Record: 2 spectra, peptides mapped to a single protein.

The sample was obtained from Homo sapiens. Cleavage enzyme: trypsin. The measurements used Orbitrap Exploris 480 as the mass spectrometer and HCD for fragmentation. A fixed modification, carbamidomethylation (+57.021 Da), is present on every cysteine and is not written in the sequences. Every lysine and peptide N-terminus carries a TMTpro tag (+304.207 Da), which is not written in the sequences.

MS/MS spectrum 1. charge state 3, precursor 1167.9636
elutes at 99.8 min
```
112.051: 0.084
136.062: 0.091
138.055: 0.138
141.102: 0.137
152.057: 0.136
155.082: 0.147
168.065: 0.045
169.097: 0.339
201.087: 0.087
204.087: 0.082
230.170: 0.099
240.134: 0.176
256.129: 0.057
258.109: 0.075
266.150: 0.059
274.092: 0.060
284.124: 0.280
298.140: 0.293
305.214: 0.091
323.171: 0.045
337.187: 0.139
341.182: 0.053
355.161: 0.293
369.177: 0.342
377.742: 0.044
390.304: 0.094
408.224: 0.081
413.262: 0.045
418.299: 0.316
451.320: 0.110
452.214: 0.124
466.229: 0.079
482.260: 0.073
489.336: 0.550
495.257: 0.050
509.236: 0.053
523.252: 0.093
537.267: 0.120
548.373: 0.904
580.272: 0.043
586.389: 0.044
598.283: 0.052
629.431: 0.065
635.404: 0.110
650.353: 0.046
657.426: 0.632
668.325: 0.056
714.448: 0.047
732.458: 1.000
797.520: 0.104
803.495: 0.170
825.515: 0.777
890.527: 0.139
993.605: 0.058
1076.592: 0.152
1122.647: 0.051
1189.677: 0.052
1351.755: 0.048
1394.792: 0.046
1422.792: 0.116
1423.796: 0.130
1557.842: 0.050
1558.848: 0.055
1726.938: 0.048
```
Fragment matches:
451.320 y1+ +K
548.373 y2+ +P
635.404 y3+ +S
732.458 y4+ +P
803.495 y5+ +A
890.527 y6+ +S
1076.592 y8+ +GE
1189.677 y9+ +L
1557.842 y13+
418.299 b1+ +L
489.336 b2+ +A
586.389 b3+ +P
657.426 b4+ +A
825.515 b6+ +PA
993.605 b8+ +PA
1122.647 b9+ +E
1351.755 b12+ +ATG
1422.792 b13+ +A
714.448 y4-H2O+
1558.848 b15-H2O+
390.304 a1+
629.431 a4+
797.520 a6+
1394.792 a13+
141.102 int(AP-CO)
155.082 int(PG)
169.097 int(AP)
201.087 int(AE)
240.134 int(APA)
256.129 int(SAP)
258.109 int(GEA)
266.150 int(PAP)
284.124 int(PGE)
298.140 int(PAE)
337.187 int(APAP)
355.161 int(APGE)
369.177 int(APAE)
408.224 int(PAPAA)
452.214 int(PGEAP)
466.229 int(PAPAE)
482.260 int(PAAEL)
523.252 int(PGEAPA)
537.267 int(PAPAEA)
305.214 tag ion
1423.796 b13+ 13C
Proposed peptides:
1. LAPAPAPAEATGAPGEAPAPAAELGESAPSPK [almost certain]

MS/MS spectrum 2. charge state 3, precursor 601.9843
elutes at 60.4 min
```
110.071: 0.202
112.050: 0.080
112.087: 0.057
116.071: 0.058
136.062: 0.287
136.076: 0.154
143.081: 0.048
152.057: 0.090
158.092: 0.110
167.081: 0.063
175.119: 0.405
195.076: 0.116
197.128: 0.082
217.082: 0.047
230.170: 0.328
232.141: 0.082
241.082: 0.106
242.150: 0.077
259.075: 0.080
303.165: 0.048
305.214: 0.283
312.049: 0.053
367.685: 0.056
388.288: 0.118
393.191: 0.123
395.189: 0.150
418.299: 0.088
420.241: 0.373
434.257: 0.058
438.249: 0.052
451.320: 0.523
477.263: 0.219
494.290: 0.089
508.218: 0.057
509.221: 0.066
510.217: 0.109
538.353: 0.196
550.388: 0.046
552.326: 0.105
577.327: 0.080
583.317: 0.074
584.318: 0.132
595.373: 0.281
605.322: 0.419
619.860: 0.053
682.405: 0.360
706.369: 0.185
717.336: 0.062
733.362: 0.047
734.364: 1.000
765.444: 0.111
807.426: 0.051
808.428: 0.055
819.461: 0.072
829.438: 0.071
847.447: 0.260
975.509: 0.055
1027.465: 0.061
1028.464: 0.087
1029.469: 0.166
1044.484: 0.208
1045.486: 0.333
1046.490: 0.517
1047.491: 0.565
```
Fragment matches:
451.320 y1+ +K
538.353 y2+ +S
595.373 y3+ +G
682.405 y4+ +S
829.438 y5+ +M[Oxidation]
420.241 b1+ +N[Deamidated]
477.263 b2+ +G
605.322 b3+ +Q
734.364 b4+ +E
847.447 b5+ +I
975.509 b6+ +Q
765.444 y5-CH4SO+
717.336 b4-NH3+
577.327 a3+
706.369 a4+
305.214 tag ion
Proposed peptides:
1. N[Deamidated]GQEIQM[Oxidation]SGSK [almost certain]

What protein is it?
Myosin-binding protein C, cardiac-type (MYBPC3, Q14896).

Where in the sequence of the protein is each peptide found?
LAPAPAPAEATGAPGEAPAPAAELGESAPSPK (104-135), NGQEIQMSGSK (399-409).

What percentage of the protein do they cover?
covered=43; length=1274 residues; coverage=3%